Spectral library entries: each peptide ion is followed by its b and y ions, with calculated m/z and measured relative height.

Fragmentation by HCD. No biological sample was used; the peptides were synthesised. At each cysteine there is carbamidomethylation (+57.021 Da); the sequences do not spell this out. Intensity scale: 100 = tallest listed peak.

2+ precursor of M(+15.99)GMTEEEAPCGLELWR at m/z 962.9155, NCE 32
(175.119,22) y1
(205.064,18) b2
(336.105,24) b3
(361.198,7) y2
(437.152,6) b4
(474.282,9) y3
(515.761,3) y8^2+
(566.195,3) b5
(603.325,6) y4
(695.237,2) b6
(716.409,2) y5
(773.430,8) y6
(824.280,4) b7
(895.317,3) b8
(933.461,4) y7
(1030.514,100) y8
(1101.551,34) y9
(1230.594,23) y10
(1359.636,22) y11
(1488.679,12) y12
(1589.726,16) y13

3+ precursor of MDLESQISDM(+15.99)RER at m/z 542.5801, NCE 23
(175.119,1) y1
(247.075,29) b2
(304.153,3) y4^2+
(360.159,7) b3
(361.666,1) y5^2+
(405.182,3) y6^2+
(461.724,3) y7^2+
(489.201,4) b4
(525.753,4) y8^2+
(569.269,38) y9^2+
(576.233,1) b5
(607.298,1) y4
(633.791,42) y10^2+
(690.333,93) y11^2+
(704.292,1) b6
(747.846,100) y12^2+
(817.376,1) b7
(1019.435,1) b9

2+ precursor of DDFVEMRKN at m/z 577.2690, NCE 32
(133.061,6) y1
(231.061,38) b2
(261.156,6) y2
(274.652,1) y4^2+
(339.174,3) y5^2+
(378.130,58) b3
(388.708,16) y6^2+
(417.257,10) y3
(462.242,41) y7^2+
(477.198,7) b4
(511.242,4) b8^2+
(519.755,12) y8^2+
(548.297,39) y4
(606.241,2) b5
(677.340,100) y5
(776.408,54) y6
(893.382,2) b7
(923.477,12) y7
(1021.477,2) b8
(1038.504,1) y8

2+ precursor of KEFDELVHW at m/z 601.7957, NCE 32
(205.097,22) y1
(258.145,8) b2
(342.156,100) y2
(405.213,5) b3
(441.224,10) y3
(499.751,13) b8^2+
(520.240,8) b4
(554.309,4) y4
(649.283,5) b5
(683.351,10) y5
(762.367,18) b6
(798.378,9) y6
(861.435,39) b7
(945.446,26) y7
(998.494,9) b8
(1074.489,18) y8

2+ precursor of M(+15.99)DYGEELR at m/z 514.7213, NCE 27
(175.119,9) y1
(263.070,48) b2
(288.203,22) y2
(383.690,5) y6^2+
(417.246,21) y3
(426.133,26) b3
(441.204,1) y7^2+
(483.154,2) b4
(546.288,14) y4
(603.310,100) y5
(612.197,2) b5
(741.240,2) b6
(766.373,64) y6
(854.324,1) b7
(881.400,23) y7

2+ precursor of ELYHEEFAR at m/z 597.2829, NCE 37
(175.119,21) y1
(243.134,18) b2
(246.156,5) y2
(393.224,20) y3
(394.688,100) y6^2+
(476.220,20) y7^2+
(522.267,38) y4
(532.762,3) y8^2+
(651.310,84) y5
(672.299,2) b5
(788.369,52) y6
(801.341,2) b6
(948.410,1) b7
(951.432,27) y7
(1019.447,1) b8
(1064.516,1) y8

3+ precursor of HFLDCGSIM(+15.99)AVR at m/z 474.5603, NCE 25
(175.119,13) y1
(246.634,9) y4^2+
(274.187,10) y2
(285.135,11) b2
(303.176,17) y5^2+
(337.142,4) b5^2+
(345.224,36) y3
(346.692,3) y6^2+
(365.652,2) b6^2+
(375.202,1) y7^2+
(398.219,5) b3
(409.169,8) b7^2+
(455.218,1) y8^2+
(465.711,5) b8^2+
(492.260,100) y4
(513.246,22) b4
(539.228,3) b9^2+
(605.344,32) y5
(673.276,8) b5
(692.376,13) y6
(730.298,23) b6
(749.397,12) y7
(817.330,32) b7
(930.414,6) b8
(1148.486,1) b10

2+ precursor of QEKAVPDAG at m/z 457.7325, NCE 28
(147.076,90) y2
(258.108,20) b2
(262.103,15) y3
(359.156,100) y4
(556.309,78) b5
(653.362,26) b6
(768.389,27) b7

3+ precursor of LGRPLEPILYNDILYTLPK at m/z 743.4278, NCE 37
(147.113,12) y1
(171.113,2) b2
(244.166,95) y2
(269.179,2) b5^2+
(327.214,20) b3
(333.700,10) b6^2+
(357.250,18) y3
(367.726,3) y6^2+
(382.227,49) b7^2+
(424.267,3) b4
(424.268,3) y7^2+
(438.769,8) b8^2+
(458.297,19) y4
(495.311,7) b9^2+
(537.351,18) b5
(576.842,1) b10^2+
(621.361,27) y5
(666.393,100) b6
(691.377,4) b12^2+
(734.445,35) y6
(747.919,1) b13^2+
(763.446,17) b7
(847.529,10) y7
(876.530,91) b8
(989.614,50) b9
(1041.585,1) b18^2+
(1076.599,12) y9
(1152.678,5) b10
(1239.662,7) y10
(1352.746,2) y11
(1381.747,11) b12
(1494.832,2) b13

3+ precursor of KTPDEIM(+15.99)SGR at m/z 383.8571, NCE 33
(175.119,41) y1
(230.150,12) b2
(232.140,21) y2
(233.608,2) y4^2+
(319.172,100) y3
(442.230,19) b4
(466.208,74) y4
(571.272,28) b5
(579.292,4) y5
(684.356,8) b6